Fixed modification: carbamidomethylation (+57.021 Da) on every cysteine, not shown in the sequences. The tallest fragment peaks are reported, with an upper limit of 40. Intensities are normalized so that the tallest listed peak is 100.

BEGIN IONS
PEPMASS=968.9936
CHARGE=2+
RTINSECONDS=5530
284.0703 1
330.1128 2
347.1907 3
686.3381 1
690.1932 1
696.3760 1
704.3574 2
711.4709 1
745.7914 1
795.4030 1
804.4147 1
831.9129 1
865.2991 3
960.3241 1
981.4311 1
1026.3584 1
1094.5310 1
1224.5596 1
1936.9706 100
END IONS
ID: DTLSEAILDKFEDLAEK 90%
PTMs: none
Elemental formula: C85H137N19O32
Theoretical neutral mass: 1935.9677 Da
Mass error: +2.6 ppm
Explained intensity: 87%
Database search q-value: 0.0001
Neutral mass: 1935.973 Da
Residues the ladder does not order: D1-L3, S4-E5, A6-L8, D9-F11, E12-L14, A15-K17
Fragment annotation:
* 347.1907 = y3
* 686.3381 = y6-H2O
* 696.3760 = y12²⁺
* 704.3574 = y6
* 795.4030 = y14-H2O²⁺
* 804.4147 = y14²⁺
* 1094.5310 = y9
* 1936.9706 = p

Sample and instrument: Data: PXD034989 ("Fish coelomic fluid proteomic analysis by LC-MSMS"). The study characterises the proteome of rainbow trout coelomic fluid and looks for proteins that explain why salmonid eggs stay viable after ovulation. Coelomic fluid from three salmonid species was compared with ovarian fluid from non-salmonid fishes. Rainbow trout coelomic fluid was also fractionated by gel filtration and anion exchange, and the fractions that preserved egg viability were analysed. The peptides come from proteins digested with trypsin. Instrument | timsTOF Pro.